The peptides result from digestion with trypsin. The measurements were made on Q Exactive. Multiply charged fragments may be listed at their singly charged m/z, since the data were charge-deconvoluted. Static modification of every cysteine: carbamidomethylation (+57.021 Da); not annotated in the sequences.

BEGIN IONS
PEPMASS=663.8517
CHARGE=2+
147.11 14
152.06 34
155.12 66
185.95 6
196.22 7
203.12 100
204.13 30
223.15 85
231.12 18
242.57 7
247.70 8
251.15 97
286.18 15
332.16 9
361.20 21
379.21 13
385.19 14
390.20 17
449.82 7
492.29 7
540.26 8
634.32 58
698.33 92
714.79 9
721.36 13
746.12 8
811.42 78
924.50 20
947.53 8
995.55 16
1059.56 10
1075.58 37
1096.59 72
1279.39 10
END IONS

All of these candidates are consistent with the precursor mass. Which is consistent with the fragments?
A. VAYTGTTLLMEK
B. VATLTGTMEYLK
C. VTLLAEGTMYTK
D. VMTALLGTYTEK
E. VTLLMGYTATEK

VMTALLGTYTEK (D).

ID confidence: 0.99
Ion assignments: 147.11 (y1); 203.12 (a2); 231.12 (b2); 286.18 (internal TAL); 332.16 (b3); 385.19 (b4-18); 540.26 (y4); 698.33 (y6); 811.42 (y7); 924.50 (y8); 995.55 (y9); 1096.59 (y10)